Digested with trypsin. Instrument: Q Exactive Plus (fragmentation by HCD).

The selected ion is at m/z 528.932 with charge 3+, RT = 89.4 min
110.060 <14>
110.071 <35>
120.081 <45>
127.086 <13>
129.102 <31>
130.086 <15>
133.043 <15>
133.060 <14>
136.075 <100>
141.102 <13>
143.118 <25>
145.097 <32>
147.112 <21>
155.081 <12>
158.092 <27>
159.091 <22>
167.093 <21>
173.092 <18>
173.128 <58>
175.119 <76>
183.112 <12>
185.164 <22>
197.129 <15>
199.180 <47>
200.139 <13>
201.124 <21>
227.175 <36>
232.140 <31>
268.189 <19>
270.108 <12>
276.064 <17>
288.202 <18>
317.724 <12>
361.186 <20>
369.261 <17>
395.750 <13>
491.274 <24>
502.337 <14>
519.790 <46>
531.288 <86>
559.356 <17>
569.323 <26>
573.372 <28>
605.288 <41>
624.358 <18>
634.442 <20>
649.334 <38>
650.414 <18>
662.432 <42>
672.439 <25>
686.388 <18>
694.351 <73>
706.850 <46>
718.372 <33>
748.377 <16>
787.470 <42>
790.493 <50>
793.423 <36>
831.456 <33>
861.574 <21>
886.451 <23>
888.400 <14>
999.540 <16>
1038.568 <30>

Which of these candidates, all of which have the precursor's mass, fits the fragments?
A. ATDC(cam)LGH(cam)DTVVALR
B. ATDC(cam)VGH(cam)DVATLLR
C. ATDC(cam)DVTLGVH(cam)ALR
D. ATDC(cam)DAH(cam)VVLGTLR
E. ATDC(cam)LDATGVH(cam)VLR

B
Tally of matched b and y ions: 6 for A, 13 for B, 6 for C, 7 for D and 6 for E.

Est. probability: 90%
Fragment ions: 175.119: y1, 706.850: y12++, 519.790: y9++, 787.470: y7, 649.334: y11++, 110.071: imm(H), 145.097: a2, 1038.568: y9, 573.372: y5, 158.092: y1-NH3, 569.323: y10++, 672.439: y6, 491.274: y8++, 173.092: b2, 288.202: y2, 748.377: y13-H2O++, 133.043: imm(C(cam)), 502.337: y4, 155.081: b2-H2O, 270.108: b3-H2O